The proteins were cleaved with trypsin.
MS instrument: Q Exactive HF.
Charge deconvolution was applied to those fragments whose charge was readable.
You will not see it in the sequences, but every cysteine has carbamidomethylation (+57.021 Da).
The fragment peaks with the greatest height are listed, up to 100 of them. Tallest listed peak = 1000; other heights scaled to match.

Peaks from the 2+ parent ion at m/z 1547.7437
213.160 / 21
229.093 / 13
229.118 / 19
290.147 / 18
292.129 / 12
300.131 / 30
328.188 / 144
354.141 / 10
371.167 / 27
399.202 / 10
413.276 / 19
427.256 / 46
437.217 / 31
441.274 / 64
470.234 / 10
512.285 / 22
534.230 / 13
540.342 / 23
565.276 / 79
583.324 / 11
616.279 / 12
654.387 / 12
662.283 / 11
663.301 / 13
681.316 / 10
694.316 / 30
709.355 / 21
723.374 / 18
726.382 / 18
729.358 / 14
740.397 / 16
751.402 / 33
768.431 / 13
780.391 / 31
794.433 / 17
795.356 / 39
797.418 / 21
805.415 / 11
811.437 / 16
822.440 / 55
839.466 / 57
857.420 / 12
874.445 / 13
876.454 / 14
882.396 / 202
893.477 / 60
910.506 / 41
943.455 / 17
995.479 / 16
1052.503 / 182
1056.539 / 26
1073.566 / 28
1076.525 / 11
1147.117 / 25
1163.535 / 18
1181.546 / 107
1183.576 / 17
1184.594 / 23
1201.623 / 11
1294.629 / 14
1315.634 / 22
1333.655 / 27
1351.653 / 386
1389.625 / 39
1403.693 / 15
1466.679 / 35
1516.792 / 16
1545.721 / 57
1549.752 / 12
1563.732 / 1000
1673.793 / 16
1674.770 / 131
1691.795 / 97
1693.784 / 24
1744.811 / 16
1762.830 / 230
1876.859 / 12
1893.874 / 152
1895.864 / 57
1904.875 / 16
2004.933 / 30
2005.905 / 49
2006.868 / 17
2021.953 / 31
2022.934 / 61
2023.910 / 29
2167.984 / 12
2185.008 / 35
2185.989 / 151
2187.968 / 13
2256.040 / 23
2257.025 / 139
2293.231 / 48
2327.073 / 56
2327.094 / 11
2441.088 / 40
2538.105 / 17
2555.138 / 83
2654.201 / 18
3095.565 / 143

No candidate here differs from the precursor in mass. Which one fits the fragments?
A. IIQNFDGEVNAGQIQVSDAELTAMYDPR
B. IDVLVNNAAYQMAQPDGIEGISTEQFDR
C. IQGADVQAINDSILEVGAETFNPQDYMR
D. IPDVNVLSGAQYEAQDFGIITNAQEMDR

B

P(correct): 99%
Ion assignments: int. VL 213.16, int. NN 229.09, b(2) 229.12, y(2) 290.15, int. YQ 292.13, int. NNA 300.13, b(3) 328.19, int. NNAA 371.17, int. VNNA 399.20, a(4) 413.28, int. DVLV 427.26, y(3) 437.22, b(4) 441.27, b(5) 540.34, y(4) 565.28, b(6) 654.39, y(5) 694.32, b(7)-NH3 751.40, b(7) 768.43, y(6) 795.36, b(8)-NH3 822.44, b(8) 839.47, y(7) 882.40, b(9)-NH3 893.48, b(9) 910.51, y(8) 995.48, y(9) 1052.50, b(10)-NH3 1056.54, b(10) 1073.57, y(10)-H2O 1163.54, y(10) 1181.55, b(11)-NH3 1184.59, b(11) 1201.62, y(11) 1294.63, b(12)-NH3 1315.63, y(12)-H2O 1333.66, y(12) 1351.65, b(13) 1403.69, y(13) 1466.68, y(14)-H2O 1545.72, y(14) 1563.73, y(15)-H2O 1673.79, y(15)-NH3 1674.77, y(15) 1691.80, y(16)-H2O 1744.81, y(16) 1762.83, y(17)-NH3 1876.86, y(17) 1893.87, y(18) 2021.95, y(19)-NH3 2167.98, y(19) 2185.01, y(20) 2256.04, y(21) 2327.07, y(22) 2441.09, y(23)-NH3 2538.11, y(23) 2555.14, y(24) 2654.20